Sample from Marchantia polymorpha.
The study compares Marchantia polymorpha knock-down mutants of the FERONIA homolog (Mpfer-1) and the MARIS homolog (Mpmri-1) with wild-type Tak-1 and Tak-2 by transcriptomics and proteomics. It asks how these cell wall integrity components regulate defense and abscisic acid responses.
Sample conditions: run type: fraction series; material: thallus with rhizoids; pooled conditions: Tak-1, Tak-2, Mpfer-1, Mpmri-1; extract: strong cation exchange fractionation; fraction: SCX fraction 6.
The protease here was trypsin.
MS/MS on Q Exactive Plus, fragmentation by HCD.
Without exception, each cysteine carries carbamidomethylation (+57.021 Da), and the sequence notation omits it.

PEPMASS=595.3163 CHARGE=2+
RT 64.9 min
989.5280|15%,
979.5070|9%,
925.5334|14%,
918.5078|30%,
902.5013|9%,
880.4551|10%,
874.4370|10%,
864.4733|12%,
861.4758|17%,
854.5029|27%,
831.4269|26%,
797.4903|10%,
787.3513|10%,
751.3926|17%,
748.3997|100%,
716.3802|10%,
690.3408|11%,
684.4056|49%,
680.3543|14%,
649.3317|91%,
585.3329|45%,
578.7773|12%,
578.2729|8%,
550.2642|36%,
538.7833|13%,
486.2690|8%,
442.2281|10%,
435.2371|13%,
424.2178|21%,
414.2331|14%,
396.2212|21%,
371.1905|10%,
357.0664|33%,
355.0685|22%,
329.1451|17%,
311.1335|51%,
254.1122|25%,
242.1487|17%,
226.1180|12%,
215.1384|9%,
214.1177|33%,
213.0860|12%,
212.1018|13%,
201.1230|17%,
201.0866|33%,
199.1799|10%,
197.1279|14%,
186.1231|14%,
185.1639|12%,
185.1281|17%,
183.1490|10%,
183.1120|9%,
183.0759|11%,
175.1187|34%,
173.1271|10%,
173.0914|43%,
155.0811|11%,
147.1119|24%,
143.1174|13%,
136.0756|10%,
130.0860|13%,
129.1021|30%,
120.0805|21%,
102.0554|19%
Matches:
* EAAGLVVDM[Oxidation]IR 0.99
Molecular formula: C50H88N14O17S | Monoisotopic mass: 1188.6173 Da | Cleavages seen: 8 of 10 | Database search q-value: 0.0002 | Species: Marchantia polymorpha | Order taken from the database: E1-A2, M9-I10
Explained peaks:
* 102.06 = a1
* 173.09 = a2
* 175.12 = y1
* 183.08 = b2-H2O
* 201.09 = b2
* 242.15 = internal AGL
* 254.11 = b3-H2O
* 311.13 = b4-H2O
* 329.15 = b4
* 414.23 = a5
* 424.22 = b5-H2O
* 435.24 = y3
* 442.23 = b5
* 486.27 = y9-H2O^2
* 550.26 = y4
* 585.33 = y5-CH4SO
* 649.33 = y5
* 684.41 = y6-CH4SO
* 748.40 = y6
* 797.49 = y7-CH4SO
* 854.50 = y8-CH4SO
* 861.48 = y7
* 918.51 = y8